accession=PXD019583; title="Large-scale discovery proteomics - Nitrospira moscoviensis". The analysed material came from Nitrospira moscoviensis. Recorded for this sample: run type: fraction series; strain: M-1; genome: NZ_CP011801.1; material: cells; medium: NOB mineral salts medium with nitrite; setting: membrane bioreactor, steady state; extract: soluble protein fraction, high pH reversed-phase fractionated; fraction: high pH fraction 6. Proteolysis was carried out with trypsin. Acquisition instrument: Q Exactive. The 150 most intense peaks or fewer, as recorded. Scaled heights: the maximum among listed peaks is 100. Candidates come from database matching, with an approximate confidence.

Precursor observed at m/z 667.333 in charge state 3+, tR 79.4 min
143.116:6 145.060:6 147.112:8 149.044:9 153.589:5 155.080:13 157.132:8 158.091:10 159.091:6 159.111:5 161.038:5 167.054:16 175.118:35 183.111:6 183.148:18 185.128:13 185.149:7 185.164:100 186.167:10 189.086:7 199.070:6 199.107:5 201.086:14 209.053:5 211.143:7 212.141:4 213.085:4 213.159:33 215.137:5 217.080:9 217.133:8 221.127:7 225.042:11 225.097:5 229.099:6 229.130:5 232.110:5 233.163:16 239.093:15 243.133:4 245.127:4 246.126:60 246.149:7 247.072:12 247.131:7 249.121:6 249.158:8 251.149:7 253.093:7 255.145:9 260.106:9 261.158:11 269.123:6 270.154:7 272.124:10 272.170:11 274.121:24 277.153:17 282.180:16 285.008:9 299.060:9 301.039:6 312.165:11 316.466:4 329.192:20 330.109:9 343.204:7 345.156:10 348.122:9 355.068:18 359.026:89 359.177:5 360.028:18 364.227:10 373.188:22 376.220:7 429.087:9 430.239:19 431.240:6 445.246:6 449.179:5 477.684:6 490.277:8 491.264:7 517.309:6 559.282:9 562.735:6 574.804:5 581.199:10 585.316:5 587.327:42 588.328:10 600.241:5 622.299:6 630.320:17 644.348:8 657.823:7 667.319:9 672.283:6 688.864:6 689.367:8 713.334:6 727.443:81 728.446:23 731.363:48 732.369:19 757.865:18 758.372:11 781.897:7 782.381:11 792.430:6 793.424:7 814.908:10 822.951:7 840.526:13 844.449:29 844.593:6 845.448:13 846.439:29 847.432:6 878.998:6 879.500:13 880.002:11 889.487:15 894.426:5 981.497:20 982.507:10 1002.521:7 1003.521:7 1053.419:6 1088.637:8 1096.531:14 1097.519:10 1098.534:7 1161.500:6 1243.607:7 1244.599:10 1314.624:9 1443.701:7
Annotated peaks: 175.118 y1, 329.192 y3, 430.239 y4, 559.282 y5, 630.320 y6, 731.363 y7, 844.449 y8, 981.497 y9, 491.264 y9^2, 1096.531 y10, 1243.607 y11, 622.299 y11^2, 1314.624 y12, 657.823 y12^2, 1443.701 y13, 757.865 y14^2, 894.426 y16^2, 213.159 b2, 373.188 b3, 158.091 y1-17, 312.165 y3-17, 713.334 y13-18^2, 185.164 a2, 272.124 internal-AQ(deam)A, 345.156 internal-C(cam)IA, 186.167 a2 iso1, 431.240 y4 iso1, 732.369 y7 iso1, 758.372 y14^2 iso1, 845.448 y8 iso1, 982.507 y9 iso1
Peptide: IVC(cam)IAQ(deam)AFDHLTAETPGR 0.95
Modified residues: carbamidomethylation on C3 and deamidation on Q6
Molecular formula: C87H138N24O28S
Monoisotopic mass: 1998.9833 Da
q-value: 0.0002
Taxon: Nitrospira moscoviensis
Neutral mass: 1998.977 Da
Order taken from the database: I1-V2, P16-G17